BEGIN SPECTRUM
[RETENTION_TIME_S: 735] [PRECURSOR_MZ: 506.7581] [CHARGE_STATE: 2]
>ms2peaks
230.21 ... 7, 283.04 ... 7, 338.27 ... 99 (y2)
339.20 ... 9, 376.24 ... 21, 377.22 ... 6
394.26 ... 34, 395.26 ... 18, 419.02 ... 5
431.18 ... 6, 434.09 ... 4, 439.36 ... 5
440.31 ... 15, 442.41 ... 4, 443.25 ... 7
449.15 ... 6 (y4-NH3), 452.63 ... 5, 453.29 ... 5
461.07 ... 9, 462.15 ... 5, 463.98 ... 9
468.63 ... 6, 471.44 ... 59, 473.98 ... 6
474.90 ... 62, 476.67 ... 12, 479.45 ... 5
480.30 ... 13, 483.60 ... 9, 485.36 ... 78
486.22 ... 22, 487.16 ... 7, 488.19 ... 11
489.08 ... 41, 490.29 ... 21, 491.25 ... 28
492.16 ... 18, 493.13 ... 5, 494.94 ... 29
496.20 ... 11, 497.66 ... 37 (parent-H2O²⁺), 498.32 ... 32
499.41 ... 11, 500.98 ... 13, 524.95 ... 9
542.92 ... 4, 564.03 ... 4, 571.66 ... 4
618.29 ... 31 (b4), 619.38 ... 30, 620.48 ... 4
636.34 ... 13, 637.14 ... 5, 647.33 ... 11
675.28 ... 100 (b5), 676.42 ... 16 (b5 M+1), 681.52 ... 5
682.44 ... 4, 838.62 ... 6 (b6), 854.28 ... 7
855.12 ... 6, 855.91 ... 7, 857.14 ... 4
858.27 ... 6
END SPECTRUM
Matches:
1) [TMT6plex]-MEGAGYR	85%
2) other	15%
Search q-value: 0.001
Species: Homo sapiens
Measured neutral mass: 1011.502 Da

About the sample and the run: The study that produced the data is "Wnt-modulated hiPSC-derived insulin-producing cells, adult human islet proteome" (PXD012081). Organism(s): Homo sapiens. Experimental condition: run type: fraction series; material: hiPSC-derived pancreatic endocrine cells and adult pancreatic islets (mixed in TMT pool); extract: basic pH reversed-phase peptide fraction. The proteins were cleaved with trypsin. MS/MS on Orbitrap Fusion, fragmentation by CID. Low-resolution MS/MS; allow 0.5 m/z on fragment masses.